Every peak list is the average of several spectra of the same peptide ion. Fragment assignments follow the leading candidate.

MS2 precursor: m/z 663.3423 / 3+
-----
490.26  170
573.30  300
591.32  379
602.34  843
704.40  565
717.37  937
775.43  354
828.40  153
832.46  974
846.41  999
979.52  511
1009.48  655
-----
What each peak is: y8 846.41; b9 832.46; y7 717.37; y6 602.34; y9 1009.48; b7 704.40; b10 979.52; b6 591.32; b8 775.43; b6-H2O 573.30; b10²⁺ 490.26; y8-H2O 828.40
Peptide candidates:
1. PGHVSLIAGFYEDPSAVTK (prob. 90%)
Calculated monoisotopic mass: 1987.0051 Da | Explained intensity: 100% | Backbone bonds with an ion: 8 of 18

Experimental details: Material from Zea mays was analysed. The fragmentation method was CID.